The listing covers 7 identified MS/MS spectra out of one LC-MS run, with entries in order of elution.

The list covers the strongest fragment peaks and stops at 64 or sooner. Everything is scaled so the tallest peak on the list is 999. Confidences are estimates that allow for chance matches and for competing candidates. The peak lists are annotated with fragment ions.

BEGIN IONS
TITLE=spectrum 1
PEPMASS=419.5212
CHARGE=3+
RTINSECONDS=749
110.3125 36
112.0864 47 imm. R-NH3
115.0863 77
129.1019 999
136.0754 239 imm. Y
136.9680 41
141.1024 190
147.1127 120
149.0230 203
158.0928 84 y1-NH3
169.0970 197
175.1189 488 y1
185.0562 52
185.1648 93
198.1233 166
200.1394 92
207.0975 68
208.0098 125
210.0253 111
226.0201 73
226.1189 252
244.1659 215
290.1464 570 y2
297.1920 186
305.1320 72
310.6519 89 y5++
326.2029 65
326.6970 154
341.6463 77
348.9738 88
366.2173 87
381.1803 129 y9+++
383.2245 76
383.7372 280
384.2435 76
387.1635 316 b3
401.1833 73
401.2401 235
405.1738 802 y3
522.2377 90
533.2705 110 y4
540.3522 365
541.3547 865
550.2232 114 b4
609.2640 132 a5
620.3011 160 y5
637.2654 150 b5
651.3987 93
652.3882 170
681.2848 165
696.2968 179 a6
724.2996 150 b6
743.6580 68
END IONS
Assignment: DDRYSSKDDR
ID confidence: secure, 99%
PTMs: none; Bond coverage: 8 of 9

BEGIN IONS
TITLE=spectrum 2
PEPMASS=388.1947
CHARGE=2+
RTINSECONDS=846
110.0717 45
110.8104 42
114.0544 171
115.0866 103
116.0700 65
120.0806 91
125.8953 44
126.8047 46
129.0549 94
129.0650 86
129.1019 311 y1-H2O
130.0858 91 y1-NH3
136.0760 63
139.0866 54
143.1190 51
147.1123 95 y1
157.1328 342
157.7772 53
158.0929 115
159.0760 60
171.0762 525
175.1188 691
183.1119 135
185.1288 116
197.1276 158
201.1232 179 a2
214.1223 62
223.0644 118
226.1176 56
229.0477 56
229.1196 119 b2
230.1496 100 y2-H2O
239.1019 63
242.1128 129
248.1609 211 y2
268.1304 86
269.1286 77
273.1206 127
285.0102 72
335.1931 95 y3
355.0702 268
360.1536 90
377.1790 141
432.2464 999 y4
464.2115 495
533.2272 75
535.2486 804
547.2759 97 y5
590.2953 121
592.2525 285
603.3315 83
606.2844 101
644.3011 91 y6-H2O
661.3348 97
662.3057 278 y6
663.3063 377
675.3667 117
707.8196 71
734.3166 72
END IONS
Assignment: LDDPSTK
ID confidence: secure, 99%
PTMs: none; Bond coverage: 6 of 6

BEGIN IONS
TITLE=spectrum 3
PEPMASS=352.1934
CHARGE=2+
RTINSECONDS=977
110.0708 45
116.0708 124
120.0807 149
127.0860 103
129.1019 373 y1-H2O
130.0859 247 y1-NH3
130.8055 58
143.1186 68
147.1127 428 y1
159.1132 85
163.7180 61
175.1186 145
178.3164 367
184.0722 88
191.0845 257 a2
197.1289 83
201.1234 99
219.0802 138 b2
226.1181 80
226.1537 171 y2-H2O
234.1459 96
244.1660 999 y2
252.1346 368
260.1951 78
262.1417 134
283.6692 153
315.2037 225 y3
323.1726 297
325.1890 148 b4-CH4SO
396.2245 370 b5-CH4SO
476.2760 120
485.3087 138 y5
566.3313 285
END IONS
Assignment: M[Oxidation]AGLAPK
ID confidence: probable, 95%
PTMs: oxidation on M1; Bond coverage: 4 of 6

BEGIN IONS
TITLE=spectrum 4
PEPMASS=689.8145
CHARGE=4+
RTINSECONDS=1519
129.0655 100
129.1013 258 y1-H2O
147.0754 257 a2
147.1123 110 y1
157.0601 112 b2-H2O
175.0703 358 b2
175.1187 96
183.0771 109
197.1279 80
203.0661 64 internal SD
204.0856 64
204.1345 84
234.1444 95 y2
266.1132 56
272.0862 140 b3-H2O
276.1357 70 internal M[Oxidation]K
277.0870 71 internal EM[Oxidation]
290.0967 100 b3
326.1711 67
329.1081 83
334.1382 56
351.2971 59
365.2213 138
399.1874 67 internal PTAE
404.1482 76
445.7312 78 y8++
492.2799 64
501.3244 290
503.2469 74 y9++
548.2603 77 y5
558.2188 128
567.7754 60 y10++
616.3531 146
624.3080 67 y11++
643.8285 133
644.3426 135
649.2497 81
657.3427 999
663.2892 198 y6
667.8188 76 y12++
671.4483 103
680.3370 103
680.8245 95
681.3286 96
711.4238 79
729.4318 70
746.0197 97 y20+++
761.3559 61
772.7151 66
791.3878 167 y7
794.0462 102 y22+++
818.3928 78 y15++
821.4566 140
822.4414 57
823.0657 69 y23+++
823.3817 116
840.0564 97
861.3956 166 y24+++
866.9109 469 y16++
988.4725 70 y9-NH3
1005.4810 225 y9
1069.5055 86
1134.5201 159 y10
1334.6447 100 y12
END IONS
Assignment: SSDSGSVEM[Oxidation]KPTAESLEDVKDENASK
ID confidence: secure, 99%
PTMs: oxidation on M9; Bond coverage: 16 of 25

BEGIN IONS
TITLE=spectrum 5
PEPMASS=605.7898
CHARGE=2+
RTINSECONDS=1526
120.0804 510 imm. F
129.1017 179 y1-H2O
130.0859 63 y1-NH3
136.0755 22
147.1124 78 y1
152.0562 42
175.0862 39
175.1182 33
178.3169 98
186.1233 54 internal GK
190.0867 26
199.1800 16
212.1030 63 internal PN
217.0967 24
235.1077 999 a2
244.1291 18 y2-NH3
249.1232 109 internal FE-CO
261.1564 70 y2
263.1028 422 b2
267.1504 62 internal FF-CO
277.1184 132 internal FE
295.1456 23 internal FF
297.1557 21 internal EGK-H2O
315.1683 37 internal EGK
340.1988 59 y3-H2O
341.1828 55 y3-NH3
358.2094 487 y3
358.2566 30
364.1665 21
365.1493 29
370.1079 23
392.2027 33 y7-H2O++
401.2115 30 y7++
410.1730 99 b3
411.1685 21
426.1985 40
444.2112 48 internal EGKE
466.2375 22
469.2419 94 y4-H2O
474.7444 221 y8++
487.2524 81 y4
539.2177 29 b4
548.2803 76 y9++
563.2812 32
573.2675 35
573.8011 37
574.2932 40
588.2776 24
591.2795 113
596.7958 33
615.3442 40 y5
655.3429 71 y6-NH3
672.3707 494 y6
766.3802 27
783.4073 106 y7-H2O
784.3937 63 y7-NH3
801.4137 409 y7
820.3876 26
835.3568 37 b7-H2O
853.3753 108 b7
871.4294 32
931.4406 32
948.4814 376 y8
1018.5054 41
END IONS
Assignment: DFFEGKEPNK
ID confidence: secure, 99%
PTMs: none; Bond coverage: 9 of 9

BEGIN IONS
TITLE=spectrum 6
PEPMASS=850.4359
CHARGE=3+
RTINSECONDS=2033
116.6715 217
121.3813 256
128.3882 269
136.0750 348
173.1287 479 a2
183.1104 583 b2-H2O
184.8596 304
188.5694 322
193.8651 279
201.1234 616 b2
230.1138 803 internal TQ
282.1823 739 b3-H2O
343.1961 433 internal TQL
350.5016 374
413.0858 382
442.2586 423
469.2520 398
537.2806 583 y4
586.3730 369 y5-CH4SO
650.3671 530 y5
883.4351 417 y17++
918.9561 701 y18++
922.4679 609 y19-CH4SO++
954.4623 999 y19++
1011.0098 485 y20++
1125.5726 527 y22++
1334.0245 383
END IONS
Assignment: VTVTQLAASGNQGTGSQIADISM[Oxidation]RK
ID confidence: probable, 90%
PTMs: oxidation on M23; Bond coverage: 8 of 24

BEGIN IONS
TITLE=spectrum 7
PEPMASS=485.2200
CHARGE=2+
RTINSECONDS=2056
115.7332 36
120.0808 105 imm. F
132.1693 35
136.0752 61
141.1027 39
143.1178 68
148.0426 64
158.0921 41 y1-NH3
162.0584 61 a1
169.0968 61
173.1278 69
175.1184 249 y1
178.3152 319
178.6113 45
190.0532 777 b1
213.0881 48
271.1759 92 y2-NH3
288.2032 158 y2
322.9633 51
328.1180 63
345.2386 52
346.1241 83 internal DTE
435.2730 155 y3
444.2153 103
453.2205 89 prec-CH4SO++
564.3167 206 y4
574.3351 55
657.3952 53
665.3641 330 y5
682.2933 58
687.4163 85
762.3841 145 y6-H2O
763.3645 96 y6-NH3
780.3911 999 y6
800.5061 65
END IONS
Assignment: [Acetyl]-M[Oxidation]DTEFLR
ID confidence: secure, 99%
PTMs: acetylation on the N-terminus and oxidation on M1; Bond coverage: 6 of 6

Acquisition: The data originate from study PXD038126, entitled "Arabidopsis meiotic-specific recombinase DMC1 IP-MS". Organism(s): Arabidopsis thaliana. Anti-FLAG immunoprecipitation; reduction with DTT, acrylamide alkylation, FASP trypsin digestion; nanoLC (EASY-nLC 1200, C18) coupled to Orbitrap Fusion Lumos, HCD data-dependent MS/MS; Proteome Discoverer/Mascot search with lysine ubiquitination. Experimental condition: treatment: anti-FLAG immunoprecipitation. Protein digestion was performed with trypsin. Fragmentation: HCD; instrument: Orbitrap Fusion Lumos.